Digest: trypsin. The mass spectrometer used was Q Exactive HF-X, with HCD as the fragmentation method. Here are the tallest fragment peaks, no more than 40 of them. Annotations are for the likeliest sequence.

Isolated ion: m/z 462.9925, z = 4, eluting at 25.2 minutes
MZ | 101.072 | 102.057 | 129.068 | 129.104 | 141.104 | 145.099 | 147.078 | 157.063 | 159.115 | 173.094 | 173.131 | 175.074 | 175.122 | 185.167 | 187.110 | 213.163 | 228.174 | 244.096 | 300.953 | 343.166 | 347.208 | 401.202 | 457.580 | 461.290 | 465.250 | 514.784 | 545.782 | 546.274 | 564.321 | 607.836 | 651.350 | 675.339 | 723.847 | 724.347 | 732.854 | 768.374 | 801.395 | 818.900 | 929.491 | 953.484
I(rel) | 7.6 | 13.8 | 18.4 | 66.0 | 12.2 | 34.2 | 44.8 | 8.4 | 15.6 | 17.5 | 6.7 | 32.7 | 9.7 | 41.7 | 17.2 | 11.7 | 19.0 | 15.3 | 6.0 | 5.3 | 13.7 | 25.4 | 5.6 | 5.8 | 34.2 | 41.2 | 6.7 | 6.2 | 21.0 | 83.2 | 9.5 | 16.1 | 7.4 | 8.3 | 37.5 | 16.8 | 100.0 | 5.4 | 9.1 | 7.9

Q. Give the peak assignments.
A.
mz,ion
175.12,y1
461.29,y4
545.78,y9(2+)
675.34,y12(2+)
732.85,y13(2+)
768.37,y14(2+)
818.90,y15(2+)
546.27,y15(3+)
213.16,b2
723.85,y13-H2O(2+)
724.35,y13-NH3(2+)
185.17,a2

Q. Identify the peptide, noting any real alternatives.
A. IVTADGTTHNYNTTGKR
P(correct): 0.99
Also possible: none